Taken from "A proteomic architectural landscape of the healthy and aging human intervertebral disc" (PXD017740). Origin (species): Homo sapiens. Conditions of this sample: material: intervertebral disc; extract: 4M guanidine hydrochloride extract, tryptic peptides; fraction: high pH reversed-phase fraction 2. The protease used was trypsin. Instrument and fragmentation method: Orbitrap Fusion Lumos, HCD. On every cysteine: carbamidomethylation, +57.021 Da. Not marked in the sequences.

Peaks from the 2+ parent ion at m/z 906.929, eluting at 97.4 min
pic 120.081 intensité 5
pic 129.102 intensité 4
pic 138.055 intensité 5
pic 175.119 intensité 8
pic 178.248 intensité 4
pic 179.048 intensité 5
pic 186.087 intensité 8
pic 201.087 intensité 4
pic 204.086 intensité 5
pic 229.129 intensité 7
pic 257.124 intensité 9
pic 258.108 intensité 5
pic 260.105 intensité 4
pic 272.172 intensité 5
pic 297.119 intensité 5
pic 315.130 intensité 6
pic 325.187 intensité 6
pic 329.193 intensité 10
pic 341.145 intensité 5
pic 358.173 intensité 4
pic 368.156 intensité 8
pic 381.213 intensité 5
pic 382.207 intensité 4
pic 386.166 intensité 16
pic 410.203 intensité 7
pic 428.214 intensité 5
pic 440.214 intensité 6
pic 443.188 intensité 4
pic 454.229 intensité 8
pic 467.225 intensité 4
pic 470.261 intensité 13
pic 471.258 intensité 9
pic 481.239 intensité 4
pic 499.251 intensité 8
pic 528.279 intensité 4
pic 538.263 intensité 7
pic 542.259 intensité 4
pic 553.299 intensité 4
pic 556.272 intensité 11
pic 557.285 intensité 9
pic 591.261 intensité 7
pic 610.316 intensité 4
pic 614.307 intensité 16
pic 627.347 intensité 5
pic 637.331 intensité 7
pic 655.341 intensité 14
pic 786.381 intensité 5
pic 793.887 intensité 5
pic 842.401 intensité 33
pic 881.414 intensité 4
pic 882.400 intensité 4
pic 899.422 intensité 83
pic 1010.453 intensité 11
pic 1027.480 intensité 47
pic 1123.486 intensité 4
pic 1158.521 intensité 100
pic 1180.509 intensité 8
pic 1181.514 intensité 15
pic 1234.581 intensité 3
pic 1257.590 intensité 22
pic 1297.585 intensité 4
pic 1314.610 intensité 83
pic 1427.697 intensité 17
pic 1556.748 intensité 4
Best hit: AGGAQ(+0.98)LGVMQGPMGPMGPR
How sure: very strong
Modified residues: deamidation on Q5
Elemental formula: C75H125N23O23S3
Intensity explained: 79%
Bond coverage: 14 of 18
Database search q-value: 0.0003
Taxon: Homo sapiens
Precursor neutral mass: 1811.843 Da
Order taken from the database: A1-G3, P12-M13, P15-M16
Peaks accounted for:
* 175.119 = y1+
* 186.087 = b3+
* 201.087 = int(AQ(+0.98))
* 229.129 = a4+
* 257.124 = b4+
* 258.108 = int(GAQ(+0.98))
* 260.105 = int(MQ)
* 272.172 = y2+
* 315.130 = int(GGAQ(+0.98))
* 329.193 = y3+
* 358.173 = a5+
* 368.156 = b5-H2O+
* 386.166 = b5+
* 471.258 = a6+
* 481.239 = b6-H2O+
* 499.251 = b6+
* 528.279 = a7+
* 538.263 = b7-H2O+
* 556.272 = b7+
* 557.285 = y5+
* 614.307 = y6+
* 627.347 = a8+
* 637.331 = b8-H2O+
* 655.341 = b8+
* 786.381 = b9+
* 842.401 = y8+
* 882.400 = y9-NH3+
* 899.422 = y9+
* 1010.453 = y10-NH3+
* 1027.480 = y10+
* 1158.521 = y11+
* 1257.590 = y12+
* 1297.585 = y13-NH3+
* 1314.610 = y13+
* 1427.697 = y14+
* 1556.748 = y15+